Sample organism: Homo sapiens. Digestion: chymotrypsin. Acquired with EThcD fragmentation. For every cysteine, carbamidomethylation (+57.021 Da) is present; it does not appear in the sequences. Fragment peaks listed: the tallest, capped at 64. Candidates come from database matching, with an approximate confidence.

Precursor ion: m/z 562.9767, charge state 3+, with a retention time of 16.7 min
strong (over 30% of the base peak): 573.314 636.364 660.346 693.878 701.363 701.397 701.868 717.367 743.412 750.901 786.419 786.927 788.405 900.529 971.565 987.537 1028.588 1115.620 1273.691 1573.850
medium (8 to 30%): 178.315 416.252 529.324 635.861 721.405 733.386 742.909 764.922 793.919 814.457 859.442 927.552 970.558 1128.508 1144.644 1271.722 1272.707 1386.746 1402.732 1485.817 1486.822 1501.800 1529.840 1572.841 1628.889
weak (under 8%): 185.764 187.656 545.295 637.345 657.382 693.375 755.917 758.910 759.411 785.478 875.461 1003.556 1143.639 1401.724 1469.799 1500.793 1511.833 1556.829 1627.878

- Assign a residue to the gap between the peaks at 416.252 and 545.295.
  A difference of 129.043 is observed; it matches glutamate (E), residue mass 129.043.

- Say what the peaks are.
  416.25 is c4 | 545.30 is c5 | 573.31 is z5 | 636.36 is c12²⁺ | 660.35 is z6 | 693.88 is c13²⁺ | 701.36 is z13²⁺ | 701.40 is c6 | 701.87 is z13²⁺ 13C | 717.37 is z7 | 733.39 is y7 | 743.41 is c14²⁺ | 750.90 is z14²⁺ | 758.91 is y14²⁺ | 759.41 is y14²⁺ 13C | 786.42 is z15²⁺ | 786.93 is c15²⁺ | 788.41 is z8 | 859.44 is z9 | 875.46 is y9 | 900.53 is c8 | 970.56 is c9-H | 971.57 is c9 | 987.54 is z10 | 1003.56 is y10 | 1028.59 is c10 | 1115.62 is c11 | 1143.64 is z11 | 1144.64 is z11+H | 1271.72 is c12 | 1273.69 is z12+H | 1386.75 is c13 | 1401.72 is z13 | 1402.73 is z13+H | 1485.82 is c14 | 1486.82 is c14 13C | 1500.79 is z14 | 1501.80 is z14+H | 1572.84 is c15 | 1573.85 is c15 13C

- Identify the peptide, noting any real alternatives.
  VAVEERKAAGSRDVSL - 99%

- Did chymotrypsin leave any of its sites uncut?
  Count: 0.

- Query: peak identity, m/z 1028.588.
  The ion observed at m/z 1028.588 is c10. It represents the first 10 residues (VAVEERKAAG), charge 1+.